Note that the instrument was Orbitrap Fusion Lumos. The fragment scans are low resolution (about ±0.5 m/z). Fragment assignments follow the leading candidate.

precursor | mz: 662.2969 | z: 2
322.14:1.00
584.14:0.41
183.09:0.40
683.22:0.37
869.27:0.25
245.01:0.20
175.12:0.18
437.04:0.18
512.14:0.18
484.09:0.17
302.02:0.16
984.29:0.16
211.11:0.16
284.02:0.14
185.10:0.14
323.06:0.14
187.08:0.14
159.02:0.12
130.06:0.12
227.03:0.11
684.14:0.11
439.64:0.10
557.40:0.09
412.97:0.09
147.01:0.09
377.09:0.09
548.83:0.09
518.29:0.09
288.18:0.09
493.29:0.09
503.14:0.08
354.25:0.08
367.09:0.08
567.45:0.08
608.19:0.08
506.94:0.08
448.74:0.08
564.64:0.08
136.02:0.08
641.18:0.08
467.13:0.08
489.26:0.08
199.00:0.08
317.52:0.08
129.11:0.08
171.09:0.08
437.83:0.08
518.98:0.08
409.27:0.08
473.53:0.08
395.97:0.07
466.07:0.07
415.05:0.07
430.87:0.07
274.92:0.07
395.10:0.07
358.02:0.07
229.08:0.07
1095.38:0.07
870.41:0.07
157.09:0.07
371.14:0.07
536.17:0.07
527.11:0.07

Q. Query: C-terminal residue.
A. That is arginine (R).

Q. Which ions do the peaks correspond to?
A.
m/z 175.12: y_1 +R
m/z 322.14: y_2 +F
m/z 584.14: y_4 +FD
m/z 683.22: y_5 +V
m/z 557.40: y_9^2
m/z 211.11: b_2 +[Ammonia-loss]-QV
m/z 512.14: b_5 +EDG
m/z 641.18: b_6 +E
m/z 157.09: y_1-18
m/z 1095.38: y_9-18
m/z 183.09: a_2
m/z 437.04: y_3 or b_4-18
m/z 869.27: y_7 or b_8-18
m/z 984.29: y_8 or b_9-18
m/z 684.14: y_5+i

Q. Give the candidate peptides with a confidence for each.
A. [Ammonia-loss]-QVEDGEVFDFR
Certainty: confident, 99%

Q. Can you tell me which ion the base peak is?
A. m/z 322.14, ion y_2, the last 2 residues (FR), charge 1+.